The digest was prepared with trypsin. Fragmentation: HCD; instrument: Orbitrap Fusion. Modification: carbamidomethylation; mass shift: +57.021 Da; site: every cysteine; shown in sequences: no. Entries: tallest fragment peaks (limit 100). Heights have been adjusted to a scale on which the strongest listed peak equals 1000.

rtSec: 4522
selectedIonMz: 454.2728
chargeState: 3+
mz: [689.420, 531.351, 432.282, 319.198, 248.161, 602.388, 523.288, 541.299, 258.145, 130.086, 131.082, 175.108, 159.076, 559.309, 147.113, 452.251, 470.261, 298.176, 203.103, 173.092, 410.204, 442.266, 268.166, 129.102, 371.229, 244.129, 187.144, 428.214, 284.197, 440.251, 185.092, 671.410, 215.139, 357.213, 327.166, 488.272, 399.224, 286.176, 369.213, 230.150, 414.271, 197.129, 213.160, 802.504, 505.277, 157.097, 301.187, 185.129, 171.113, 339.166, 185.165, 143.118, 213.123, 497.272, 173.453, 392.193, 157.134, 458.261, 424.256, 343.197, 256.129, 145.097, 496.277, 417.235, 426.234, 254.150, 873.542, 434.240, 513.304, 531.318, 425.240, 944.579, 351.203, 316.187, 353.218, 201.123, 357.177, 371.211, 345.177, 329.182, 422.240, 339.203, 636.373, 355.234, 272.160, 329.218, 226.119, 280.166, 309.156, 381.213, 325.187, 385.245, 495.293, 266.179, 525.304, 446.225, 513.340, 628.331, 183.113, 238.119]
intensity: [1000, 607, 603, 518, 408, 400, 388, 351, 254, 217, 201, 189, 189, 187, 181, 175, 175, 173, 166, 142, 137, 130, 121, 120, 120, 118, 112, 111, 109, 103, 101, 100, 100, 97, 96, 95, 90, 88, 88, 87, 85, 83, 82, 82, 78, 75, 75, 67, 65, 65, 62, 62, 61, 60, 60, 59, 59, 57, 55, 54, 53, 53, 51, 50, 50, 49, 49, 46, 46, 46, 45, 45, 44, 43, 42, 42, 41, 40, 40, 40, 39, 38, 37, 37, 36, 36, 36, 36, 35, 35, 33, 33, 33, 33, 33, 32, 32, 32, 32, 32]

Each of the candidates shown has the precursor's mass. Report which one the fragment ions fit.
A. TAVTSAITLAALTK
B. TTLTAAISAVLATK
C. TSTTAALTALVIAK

B
Matched b and y ions by option: 5 for A, 16 for B and 1 for C.

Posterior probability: 0.99
Fragment annotation: 147.113 y(1) +K | 248.161 y(2) +T | 319.198 y(3) +A | 432.282 y(4) +L | 531.351 y(5) +V | 266.179 y(5)^2 | 602.388 y(6) +A | 689.420 y(7) +S | 802.504 y(8) +I | 873.542 y(9) +A | 944.579 y(10) +A | 203.103 b(2) +TT | 316.187 b(3) +L | 417.235 b(4) +T | 488.272 b(5) +A | 559.309 b(6) +A | 129.102 y(1)-18 | 130.086 y(1)-17 | 230.150 y(2)-18 | 301.187 y(3)-18 | 414.271 y(4)-18 | 513.340 y(5)-18 | 671.410 y(7)-18 | 185.092 b(2)-18 | 298.176 b(3)-18 | 399.224 b(4)-18 | 470.261 b(5)-18 | 541.299 b(6)-18 | 175.108 a(2) | 531.318 a(6) | 131.082 internal SA-28 | 143.118 internal AV-28 | 145.097 internal TA-28 | 157.134 internal AI-28 | 159.076 internal SA | 171.113 internal AV | 173.092 internal TA | 183.113 internal IS-18 | 185.129 internal AI | 185.165 internal VL-28 | 187.144 internal TL-28 | 197.129 internal TL-18 | 201.123 internal IS | 213.160 internal VL | 215.139 internal TL | 226.119 internal TAA-18 | 244.129 internal TAA | 254.150 internal AIS-18 | 258.145 internal SAV | 268.166 internal LTA-18 | 272.160 internal AIS | 284.197 internal AVL | 286.176 internal LTA | 343.197 internal AAIS | 355.234 internal AVLA | 357.213 internal LTAA | 371.229 internal ISAV | 385.245 internal VLAT